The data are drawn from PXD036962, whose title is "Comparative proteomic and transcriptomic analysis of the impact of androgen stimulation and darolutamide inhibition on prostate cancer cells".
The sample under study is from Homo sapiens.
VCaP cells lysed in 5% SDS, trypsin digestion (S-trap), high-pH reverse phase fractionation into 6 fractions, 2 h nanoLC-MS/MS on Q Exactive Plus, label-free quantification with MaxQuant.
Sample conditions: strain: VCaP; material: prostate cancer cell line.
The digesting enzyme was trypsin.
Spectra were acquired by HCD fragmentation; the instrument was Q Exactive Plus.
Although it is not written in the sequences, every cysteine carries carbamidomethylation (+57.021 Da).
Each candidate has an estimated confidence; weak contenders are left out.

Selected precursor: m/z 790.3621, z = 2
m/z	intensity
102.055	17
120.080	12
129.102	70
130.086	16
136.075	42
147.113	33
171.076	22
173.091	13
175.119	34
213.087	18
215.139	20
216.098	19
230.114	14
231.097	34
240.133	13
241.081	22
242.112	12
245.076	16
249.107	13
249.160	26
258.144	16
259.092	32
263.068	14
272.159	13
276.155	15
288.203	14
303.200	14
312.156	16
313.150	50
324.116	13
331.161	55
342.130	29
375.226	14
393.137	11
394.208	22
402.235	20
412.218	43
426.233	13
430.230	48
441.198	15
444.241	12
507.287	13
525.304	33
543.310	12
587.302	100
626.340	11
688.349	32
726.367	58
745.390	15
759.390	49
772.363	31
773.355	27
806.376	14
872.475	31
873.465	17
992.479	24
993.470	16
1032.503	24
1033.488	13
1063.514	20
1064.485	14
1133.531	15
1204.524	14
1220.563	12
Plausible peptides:
1. EETSTCIATPDVEK 0.99
Modified residues: only the fixed ones
Elemental formula: C64H106N16O28S
Share of listed intensity explained: 37%
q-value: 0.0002
Precursor neutral mass: 1578.710 Da
Peak labels:
a1: 102.055
y1-H2O: 129.102
y1-NH3: 130.086
y1: 147.113
a2: 231.097
b2-H2O: 241.081
y2-H2O: 258.144
b2: 259.092
y2: 276.155
PDV internal: 312.156
b3-H2O: 342.130
y3: 375.226
PDVE internal: 441.198
y5: 587.302
y6: 688.349
y7: 759.390
y8: 872.475
y9: 1032.503